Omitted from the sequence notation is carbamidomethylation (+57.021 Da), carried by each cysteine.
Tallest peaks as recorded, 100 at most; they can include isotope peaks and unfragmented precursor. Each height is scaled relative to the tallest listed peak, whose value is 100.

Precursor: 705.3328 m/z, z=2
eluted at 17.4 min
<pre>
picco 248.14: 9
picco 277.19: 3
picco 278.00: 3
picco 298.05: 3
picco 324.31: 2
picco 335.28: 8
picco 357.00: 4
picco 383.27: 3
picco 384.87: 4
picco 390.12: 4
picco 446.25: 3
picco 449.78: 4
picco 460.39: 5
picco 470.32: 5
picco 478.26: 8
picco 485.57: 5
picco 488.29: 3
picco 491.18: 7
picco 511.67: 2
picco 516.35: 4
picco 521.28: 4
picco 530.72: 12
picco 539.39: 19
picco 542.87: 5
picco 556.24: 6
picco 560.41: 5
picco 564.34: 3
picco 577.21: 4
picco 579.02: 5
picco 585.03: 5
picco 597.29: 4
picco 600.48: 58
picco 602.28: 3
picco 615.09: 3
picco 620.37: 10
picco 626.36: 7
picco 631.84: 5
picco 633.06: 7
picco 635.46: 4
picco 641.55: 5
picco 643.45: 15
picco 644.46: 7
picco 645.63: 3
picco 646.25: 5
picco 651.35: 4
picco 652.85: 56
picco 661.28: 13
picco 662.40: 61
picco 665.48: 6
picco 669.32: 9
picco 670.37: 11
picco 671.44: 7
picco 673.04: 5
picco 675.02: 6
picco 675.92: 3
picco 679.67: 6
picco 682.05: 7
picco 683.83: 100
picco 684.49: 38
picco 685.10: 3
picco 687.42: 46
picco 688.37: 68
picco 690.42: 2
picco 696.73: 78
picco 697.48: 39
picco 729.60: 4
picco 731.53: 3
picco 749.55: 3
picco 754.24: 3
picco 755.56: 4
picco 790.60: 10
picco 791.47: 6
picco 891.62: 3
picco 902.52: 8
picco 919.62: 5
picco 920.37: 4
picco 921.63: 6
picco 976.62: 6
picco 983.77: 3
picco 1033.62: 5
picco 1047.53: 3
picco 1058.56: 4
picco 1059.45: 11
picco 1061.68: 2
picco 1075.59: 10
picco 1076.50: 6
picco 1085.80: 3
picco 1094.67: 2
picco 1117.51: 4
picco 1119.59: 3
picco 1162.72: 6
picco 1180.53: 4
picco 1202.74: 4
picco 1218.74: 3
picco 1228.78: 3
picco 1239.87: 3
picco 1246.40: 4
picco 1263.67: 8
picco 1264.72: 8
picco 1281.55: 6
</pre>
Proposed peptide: [+43.0058]-SSDRTAEEGVSTK
Conf.: toss-up, 55%
Runners-up: other [toss-up, 45%]
Peak identities: 248.14 [y2], 335.28 [y3], 539.39 [y10++], 620.37 [y6], 643.45 [b6-H2O], 661.28 [b6], 696.73 [prec-H2O++], 749.55 [y7], 790.60 [b7], 791.47 [b7 isotope], 902.52 [b8-NH3], 921.63 [y9], 1058.56 [b10-NH3], 1075.59 [b10], 1076.50 [b10 isotope], 1263.67 [b12]

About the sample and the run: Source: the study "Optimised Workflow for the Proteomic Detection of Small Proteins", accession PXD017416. Sample organism: Bacillus subtilis subsp. subtilis str. 168. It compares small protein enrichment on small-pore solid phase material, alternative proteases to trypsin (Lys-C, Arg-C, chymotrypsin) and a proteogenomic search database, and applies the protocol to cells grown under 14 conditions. Sample details: strain: 168 trp+; material: cells; extract: Lys-C digest; method: LTQ Orbitrap Elite, CID. The proteins had been digested by trypsin. Fragmentation: CID. The fragment scans are low resolution (about ±0.5 m/z).